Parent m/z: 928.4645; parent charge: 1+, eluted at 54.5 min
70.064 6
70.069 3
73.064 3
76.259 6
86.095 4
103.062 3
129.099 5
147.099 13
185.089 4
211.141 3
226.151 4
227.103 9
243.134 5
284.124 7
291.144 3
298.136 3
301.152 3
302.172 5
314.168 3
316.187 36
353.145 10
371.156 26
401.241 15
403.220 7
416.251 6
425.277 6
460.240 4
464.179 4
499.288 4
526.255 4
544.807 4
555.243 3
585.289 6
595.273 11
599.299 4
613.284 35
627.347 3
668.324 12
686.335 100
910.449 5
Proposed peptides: {"LEPEGSPSL": "confident, 99%"}
Explained intensity: 70%
Cleavages seen: 4 of 8
Protein: Mucosa-associated lymphoid tissue lymphoma translocation protein 1 (MALT1, Q9UDY8)
Precursor neutral mass: 927.457 Da
Stretches of unproven order: L1-E2, P3-E4, P7-L9
Ions assigned: 70.064 is imm P, 86.095 is imm L/I, 227.103 is int(EP), 243.134 is b2+, 284.124 is int(PEG), 316.187 is y3+, 371.156 is int(PEGS), 403.220 is y4+, 460.240 is y5+, 526.255 is b5+, 555.243 is int(PEGSPS), 585.289 is a6+, 595.273 is b6-H2O+, 613.284 is b6+, 668.324 is y7-H2O+, 686.335 is y7+, 910.449 is prec-H2O+

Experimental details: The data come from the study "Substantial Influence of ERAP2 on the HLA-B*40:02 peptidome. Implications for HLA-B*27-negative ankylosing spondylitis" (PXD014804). The sample derives from Homo sapiens. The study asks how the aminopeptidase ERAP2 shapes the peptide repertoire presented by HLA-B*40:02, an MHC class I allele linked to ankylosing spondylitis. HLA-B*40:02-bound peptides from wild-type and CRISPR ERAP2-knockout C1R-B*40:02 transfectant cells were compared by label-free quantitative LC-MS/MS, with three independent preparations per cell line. The sample: strain: HMy2.C1R transfected with HLA-B*40:02; material: B lymphoblastoid cells; extract: HLA class I-bound peptides (W6/32 immunoaffinity, acid elution). The spectra come from peptides that were not subjected to protease digestion. Instrument and fragmentation method: Q Exactive, HCD.